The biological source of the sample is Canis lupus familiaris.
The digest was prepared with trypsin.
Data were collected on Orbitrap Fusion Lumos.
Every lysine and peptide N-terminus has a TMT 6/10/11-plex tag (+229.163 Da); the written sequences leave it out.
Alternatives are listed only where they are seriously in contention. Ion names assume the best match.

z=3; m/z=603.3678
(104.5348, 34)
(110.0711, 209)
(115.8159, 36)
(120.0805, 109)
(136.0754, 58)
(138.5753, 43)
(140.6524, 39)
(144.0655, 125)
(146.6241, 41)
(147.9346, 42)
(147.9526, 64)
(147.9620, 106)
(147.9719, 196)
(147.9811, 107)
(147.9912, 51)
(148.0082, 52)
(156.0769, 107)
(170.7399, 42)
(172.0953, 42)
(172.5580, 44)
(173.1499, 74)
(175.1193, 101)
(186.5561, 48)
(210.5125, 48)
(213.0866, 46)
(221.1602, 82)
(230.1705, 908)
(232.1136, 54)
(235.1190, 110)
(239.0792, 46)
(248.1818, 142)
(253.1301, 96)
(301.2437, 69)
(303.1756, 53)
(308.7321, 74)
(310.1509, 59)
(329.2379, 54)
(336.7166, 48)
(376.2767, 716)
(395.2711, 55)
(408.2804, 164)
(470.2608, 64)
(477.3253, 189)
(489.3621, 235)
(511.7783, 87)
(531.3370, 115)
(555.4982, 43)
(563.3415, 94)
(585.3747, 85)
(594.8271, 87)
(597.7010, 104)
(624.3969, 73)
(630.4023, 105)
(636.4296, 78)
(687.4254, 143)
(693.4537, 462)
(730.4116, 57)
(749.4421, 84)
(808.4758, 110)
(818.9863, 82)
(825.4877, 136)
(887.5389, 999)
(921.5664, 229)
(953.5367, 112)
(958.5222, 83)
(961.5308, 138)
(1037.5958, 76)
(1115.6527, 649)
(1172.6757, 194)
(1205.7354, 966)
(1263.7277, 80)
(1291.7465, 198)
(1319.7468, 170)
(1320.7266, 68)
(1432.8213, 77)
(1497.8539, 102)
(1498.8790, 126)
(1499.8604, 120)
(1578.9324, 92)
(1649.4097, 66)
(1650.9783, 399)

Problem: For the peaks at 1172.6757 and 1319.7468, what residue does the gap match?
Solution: Between the peaks lies a gap of 147.0711, matching phenylalanine (F), for which the residue mass is 147.0684.

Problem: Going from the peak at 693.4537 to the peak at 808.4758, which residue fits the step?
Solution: The spacing comes out at 115.0221. That corresponds to aspartate (D), residue mass 115.0269.

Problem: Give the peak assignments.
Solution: 120.0805: F immonium, 230.1705: intact tag, 376.2767: y1, 489.3621: y2, 597.7010: p-NH3(3+), 636.4296: y3, 693.4537: y4, 808.4758: y5, 887.5389: b4, 921.5664: y6, 1115.6527: b6, 1172.6757: b7, 1291.7465: a8, 1319.7468: b8, 1432.8213: b9

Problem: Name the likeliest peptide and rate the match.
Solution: GKQDLDGFIK [99%]

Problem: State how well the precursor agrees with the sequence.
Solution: We calculate m/z 603.3677, so the error is +0.2 ppm.

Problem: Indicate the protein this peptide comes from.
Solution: Sciellin (SCEL, A0A8P0SAQ6), residues 373 to 382 (shared; other genes: 9).